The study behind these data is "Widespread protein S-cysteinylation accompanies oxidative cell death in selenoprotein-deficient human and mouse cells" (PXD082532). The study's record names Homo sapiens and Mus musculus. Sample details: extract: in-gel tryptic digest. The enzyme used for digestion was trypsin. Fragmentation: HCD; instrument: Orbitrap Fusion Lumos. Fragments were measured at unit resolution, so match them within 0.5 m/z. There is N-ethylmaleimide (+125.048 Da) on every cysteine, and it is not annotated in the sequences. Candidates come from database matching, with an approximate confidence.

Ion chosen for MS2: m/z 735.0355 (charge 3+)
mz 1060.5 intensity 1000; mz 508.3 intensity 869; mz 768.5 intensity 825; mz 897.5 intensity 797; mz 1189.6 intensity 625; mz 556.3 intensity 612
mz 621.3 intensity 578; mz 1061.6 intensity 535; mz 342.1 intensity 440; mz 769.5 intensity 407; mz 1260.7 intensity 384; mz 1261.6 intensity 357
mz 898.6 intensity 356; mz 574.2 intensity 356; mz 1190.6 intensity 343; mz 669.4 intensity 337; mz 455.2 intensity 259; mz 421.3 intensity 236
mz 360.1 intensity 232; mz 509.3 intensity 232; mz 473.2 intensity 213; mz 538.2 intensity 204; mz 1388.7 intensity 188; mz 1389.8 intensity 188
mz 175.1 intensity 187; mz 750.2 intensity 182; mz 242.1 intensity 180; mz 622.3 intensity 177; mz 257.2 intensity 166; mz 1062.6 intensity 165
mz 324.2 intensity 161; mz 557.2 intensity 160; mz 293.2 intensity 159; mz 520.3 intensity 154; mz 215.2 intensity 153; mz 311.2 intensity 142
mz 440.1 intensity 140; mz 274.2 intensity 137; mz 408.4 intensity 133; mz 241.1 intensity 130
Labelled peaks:
ion	m/z
y1	175.1
y2	274.2
y3	421.3
y4	508.3
y5	621.3
y5 2+	311.2
y6	768.5
y7	897.5
y8	1060.5
y9	1189.6
y10	1260.7
y11	1388.7
b3	360.1
b4	473.2
b5	574.2
b7 2+	408.4
y2-NH3	257.2
b2-H2O	241.1
b2-NH3	242.1
b3-H2O	342.1
b4-H2O	455.2
b5-H2O	556.3
b6-H2O	669.4
y4 isotope	509.3
b5-H2O isotope	557.2
y5 isotope	622.3
y6 isotope	769.5
y7 isotope	898.6
y8 isotope	1061.6
y9 isotope	1190.6
y10 isotope	1261.6
y11 isotope	1389.8
Match: (ac)-ESTITLQQAEYEFLSFVR
Probability: 0.90
Mods: acetylation on the N-terminus; Chemical formula: C100H151N23O33; Theoretical neutral mass: 2202.0845 Da; Precursor error: +0.1 ppm; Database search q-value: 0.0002; From protein: Oligoribonuclease, mitochondrial (REXO2, Q9Y3B8); Location: 112-129; Protein's organism: Homo sapiens; Precursor neutral mass: 2202.085 Da; Residues whose order the peaks leave open: E1-T3, L6-Q7